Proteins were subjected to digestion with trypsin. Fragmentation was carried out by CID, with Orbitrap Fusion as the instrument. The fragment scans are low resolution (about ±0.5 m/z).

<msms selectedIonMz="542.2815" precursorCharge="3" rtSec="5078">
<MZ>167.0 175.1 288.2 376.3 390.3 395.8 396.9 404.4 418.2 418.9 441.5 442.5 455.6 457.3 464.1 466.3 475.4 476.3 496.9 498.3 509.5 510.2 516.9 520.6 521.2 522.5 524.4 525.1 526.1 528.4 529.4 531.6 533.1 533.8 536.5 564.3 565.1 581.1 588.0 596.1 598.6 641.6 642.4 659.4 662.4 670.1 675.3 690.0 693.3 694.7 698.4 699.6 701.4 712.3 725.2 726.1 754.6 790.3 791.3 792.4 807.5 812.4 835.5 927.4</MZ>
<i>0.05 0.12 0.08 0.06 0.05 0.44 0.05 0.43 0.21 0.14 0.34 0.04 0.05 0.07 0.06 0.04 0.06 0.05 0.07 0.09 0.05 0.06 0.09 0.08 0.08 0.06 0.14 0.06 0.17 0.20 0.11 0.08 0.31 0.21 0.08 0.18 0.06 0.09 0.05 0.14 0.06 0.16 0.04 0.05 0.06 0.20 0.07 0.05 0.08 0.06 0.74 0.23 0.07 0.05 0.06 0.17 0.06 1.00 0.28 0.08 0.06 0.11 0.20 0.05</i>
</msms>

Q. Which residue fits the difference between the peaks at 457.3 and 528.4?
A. The match is alanine (A): gap 71.1, residue mass 71.0.

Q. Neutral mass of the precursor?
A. 1623.823 Da, from (m/z − 1.00728) × 3.

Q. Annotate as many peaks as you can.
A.
y1	175.1
y4	564.3
y5	693.3
y6	790.3
y6^2+	395.8
y7	927.4
b2	457.3
b3	528.4
b5	698.4
b6	835.5
b8^2+	531.6
b9^2+	596.1
b11^2+	726.1
y5-H2O	675.3
b3-H2O	510.2
b6^2+ or y3-NH3	418.2
y11^2+ or b4	641.6
y4 isotope	565.1
b5 isotope	699.6
y6 isotope	791.3

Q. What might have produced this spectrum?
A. [TMT6plex]-NLALGHPEEMER
Posterior probability: 0.99

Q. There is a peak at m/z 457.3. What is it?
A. m/z 457.3 is b2: the first 2 residues (NL), charge 1+.

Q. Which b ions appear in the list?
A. b2, b3, b5, b6, b8, b9 and b11.

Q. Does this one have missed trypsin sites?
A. Zero missed sites.

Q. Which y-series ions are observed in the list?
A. y1, y4, y5, y6 and y7.